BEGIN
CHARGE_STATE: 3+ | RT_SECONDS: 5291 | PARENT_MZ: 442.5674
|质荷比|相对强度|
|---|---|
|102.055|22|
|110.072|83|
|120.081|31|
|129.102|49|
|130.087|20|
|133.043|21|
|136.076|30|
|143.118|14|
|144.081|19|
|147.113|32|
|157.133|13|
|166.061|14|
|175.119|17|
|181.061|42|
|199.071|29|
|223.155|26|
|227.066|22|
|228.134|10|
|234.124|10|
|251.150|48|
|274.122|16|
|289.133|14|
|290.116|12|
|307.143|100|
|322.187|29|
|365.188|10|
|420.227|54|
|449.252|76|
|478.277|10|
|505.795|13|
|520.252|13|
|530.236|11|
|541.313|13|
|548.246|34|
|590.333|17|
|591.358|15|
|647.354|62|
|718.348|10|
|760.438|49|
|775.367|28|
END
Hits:
1) EDAIHLGGLIC[+57.0215]K: 0.99
PTMs: carbamidomethylation on C11
Calculated mass: 1324.6809 Da
Explained intensity: 76%
Backbone bonds with an ion: 9 of 11
Protein's organism: Mus musculus
Neutral mass: 1324.680 Da
Order taken from the database: E1-D2, G8-L9
Fragment annotation: 147.113 (y1) | 307.143 (y2) | 420.227 (y3) | 590.333 (y5) | 647.354 (y6) | 760.438 (y7) | 449.252 (y8²⁺) | 505.795 (y9²⁺) | 541.313 (y10²⁺) | 129.102 (y1-H2O) | 130.087 (y1-NH3) | 289.133 (y2-H2O) | 290.116 (y2-NH3) | 227.066 (b2-H2O) | 548.246 (b5-H2O) | 718.348 (b7-H2O) | 775.367 (b8-H2O) | 102.055 (a1) | 223.155 (int(IH-CO)) | 228.134 (int(LGG)) | 251.150 (int(IH)) | 274.122 (int(IC[+57.0215])) | 322.187 (int(AIH)) | 110.072 (immonium H) | 133.043 (immonium C(cam))

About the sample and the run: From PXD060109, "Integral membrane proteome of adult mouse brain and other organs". The origin of the sample is Mus musculus. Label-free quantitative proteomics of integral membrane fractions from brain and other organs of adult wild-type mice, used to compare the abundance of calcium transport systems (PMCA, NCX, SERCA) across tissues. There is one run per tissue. The peptides come from proteins digested with trypsin.